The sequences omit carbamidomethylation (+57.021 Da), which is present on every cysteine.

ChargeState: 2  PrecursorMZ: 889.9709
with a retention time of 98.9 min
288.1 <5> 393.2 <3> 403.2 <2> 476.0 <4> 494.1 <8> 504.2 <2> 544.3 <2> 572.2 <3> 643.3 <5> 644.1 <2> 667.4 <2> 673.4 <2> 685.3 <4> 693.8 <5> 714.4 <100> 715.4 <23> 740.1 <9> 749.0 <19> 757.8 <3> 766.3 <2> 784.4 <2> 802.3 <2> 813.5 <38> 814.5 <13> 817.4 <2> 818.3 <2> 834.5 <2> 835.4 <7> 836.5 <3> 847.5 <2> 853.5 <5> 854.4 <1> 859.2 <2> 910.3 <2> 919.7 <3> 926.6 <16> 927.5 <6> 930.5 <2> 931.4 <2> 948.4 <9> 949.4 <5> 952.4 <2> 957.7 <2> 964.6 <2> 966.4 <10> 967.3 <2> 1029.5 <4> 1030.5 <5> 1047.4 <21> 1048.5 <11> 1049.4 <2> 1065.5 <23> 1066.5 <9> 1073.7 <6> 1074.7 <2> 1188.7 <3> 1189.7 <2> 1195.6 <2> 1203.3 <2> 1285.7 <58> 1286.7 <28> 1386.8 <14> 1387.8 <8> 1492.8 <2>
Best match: TYQTPDFIVPLTDLR
Probability: 99%
Modified residues: none | Calculated mass: 1777.9251 Da | Error: +1.2 ppm | Intensity explained: 83% | Cleavages seen: 11 of 14 | Peptide ends: one end was not made by the enzyme | Order taken from the database: T1-Y2, P10-L11, L14-R15
Marked peaks:
288.1 → y2
393.2 → b3
403.2 → y3
494.1 → b4
504.2 → y4
643.3 → y11++
714.4 → y6
715.4 → y6 M+1
749.0 → y13-H2O++
757.8 → y13++
813.5 → y7
814.5 → y7 M+1
835.4 → b7-H2O
836.5 → b7-H2O M+1
853.5 → b7
854.4 → b7 M+1
926.6 → y8
927.5 → y8 M+1
948.4 → b8-H2O
966.4 → b8
967.3 → b8 M+1
1047.4 → b9-H2O
1065.5 → b9
1066.5 → b9 M+1
1073.7 → y9
1074.7 → y9 M+1
1188.7 → y10
1189.7 → y10 M+1
1285.7 → y11
1286.7 → y11 M+1
1386.8 → y12
1387.8 → y12 M+1

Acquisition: Cleaved with trypsin. MS instrument: LTQ Orbitrap Velos | fragmentation: CID. Fragment masses are of low resolution, good to about 0.5 m/z.